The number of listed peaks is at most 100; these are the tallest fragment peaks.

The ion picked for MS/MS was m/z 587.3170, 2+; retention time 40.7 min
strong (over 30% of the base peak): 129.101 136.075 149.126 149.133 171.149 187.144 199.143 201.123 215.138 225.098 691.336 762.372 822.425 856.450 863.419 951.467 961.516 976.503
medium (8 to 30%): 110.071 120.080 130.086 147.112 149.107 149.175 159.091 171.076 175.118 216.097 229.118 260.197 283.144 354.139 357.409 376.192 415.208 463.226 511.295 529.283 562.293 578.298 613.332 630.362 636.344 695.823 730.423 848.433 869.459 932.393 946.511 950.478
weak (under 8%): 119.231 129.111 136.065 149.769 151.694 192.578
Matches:
* NILASPIM(ox)NGK, 90%
Modifications: oxidation on M8
Elemental formula: C50H88N14O16S
Monoisotopic mass: 1172.6223 Da
Backbone bonds with an ion: 5 of 10
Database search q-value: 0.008
From protein: Rod cGMP-specific 3',5'-cyclic phosphodiesterase subunit alpha (PDE6A, P16499)
Protein positions: 176-186
Residues whose order the peaks leave open: N1-I2, L3-A4, S5-P6, I7-M8, N9-G10
Explained peaks: 147.112 is y1, 578.298 is y5, 762.372 is y7, 946.511 is y9, 856.450 is b8, 129.101 is y1-H2O, 130.086 is y1-NH3

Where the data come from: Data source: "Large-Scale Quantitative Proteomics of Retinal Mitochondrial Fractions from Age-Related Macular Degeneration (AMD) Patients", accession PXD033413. Sample: Homo sapiens. Conditions of this sample: material: retinal pigment epithelium, organelle-enriched fraction; clinical group: early AMD (Minnesota Grading System stage 2). The proteins were cleaved with trypsin. Mass spectrometer: Orbitrap Fusion Lumos.